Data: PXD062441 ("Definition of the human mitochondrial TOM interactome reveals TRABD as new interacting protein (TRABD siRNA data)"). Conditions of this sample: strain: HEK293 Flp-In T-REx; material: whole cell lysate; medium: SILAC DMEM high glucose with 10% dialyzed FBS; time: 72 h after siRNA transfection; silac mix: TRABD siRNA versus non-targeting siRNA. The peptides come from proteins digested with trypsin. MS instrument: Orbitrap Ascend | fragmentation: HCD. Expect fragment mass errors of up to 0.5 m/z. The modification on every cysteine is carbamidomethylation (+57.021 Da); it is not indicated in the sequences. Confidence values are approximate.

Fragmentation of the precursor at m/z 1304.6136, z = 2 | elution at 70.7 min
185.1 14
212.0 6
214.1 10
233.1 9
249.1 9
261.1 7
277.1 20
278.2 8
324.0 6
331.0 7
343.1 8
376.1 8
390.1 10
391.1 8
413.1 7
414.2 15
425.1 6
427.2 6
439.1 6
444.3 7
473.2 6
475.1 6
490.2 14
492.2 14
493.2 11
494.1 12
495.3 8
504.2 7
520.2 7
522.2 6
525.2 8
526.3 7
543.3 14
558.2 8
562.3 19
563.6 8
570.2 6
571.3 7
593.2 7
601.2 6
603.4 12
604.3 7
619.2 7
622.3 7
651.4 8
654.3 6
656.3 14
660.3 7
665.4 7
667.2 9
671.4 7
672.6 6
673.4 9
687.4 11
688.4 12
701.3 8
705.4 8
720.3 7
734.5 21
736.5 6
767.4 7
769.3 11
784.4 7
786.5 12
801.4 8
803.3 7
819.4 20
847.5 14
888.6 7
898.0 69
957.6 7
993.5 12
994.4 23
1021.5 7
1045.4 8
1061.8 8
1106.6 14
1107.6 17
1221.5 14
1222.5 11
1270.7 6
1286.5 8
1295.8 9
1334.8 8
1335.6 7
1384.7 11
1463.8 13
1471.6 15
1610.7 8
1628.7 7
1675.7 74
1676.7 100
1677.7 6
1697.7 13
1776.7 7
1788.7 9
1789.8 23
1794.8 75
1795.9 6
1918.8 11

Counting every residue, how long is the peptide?
Its length is 22 residues.

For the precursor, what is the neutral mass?
By the relation M = (m/z − 1.00728) × 2, M is 2607.213 Da.

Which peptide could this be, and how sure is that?
LFEYGGFPPESNYLFLGDYVDR[Label:13C(6)15N(4)] 0.99

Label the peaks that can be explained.
- y15, 1794.8
- y15²⁺, 898.0
- y8, 994.4
- y6, 734.5
- y4, 562.3
- y9, 1107.6
- y12, 1471.6
- y1, 185.1
- y7, 847.5
- y14, 1697.7
- a7, 786.5
- y11, 1384.7
- b3, 390.1
- a2, 233.1
- b6, 667.2
- parent-H2O²⁺, 1295.8
- a4, 525.2
- y5-NH3, 660.3
- b2, 261.1
- y10, 1270.7
- y12²⁺, 736.5
- y15 isotope, 1795.9